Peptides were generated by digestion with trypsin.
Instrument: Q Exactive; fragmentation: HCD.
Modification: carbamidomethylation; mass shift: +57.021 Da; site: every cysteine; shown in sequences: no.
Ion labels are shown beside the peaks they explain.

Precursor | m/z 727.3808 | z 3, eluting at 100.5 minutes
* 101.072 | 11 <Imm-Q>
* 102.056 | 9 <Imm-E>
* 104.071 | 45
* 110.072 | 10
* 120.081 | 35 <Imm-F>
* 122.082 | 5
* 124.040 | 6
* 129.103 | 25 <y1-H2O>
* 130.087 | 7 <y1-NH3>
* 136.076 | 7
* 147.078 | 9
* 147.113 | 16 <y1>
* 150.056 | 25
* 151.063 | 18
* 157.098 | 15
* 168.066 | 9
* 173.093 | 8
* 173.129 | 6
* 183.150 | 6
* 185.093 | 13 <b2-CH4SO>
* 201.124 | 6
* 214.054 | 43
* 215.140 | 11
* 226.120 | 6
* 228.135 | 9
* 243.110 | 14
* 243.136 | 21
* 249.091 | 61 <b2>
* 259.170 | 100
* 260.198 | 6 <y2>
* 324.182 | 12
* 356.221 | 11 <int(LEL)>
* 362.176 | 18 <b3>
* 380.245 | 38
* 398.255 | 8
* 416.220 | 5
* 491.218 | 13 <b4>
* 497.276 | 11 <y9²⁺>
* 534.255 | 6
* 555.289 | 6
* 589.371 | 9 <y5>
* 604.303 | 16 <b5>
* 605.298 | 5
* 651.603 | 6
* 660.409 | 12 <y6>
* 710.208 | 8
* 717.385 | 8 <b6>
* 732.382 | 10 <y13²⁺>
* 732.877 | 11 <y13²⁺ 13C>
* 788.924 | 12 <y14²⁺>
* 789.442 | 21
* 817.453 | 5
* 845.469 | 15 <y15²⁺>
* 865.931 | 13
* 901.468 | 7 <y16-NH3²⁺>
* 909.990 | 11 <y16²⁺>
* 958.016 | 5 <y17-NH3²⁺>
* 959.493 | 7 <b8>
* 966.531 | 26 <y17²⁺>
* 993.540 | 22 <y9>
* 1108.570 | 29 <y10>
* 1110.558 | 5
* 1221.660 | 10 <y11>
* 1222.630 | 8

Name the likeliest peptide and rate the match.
{"TM(ox)LELLNQLDGFEASNKIK": "99%"}

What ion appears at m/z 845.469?
m/z 845.469 represents y15²⁺, namely the last 15 residues (LLNQLDGFEASNKIK), charge 2+.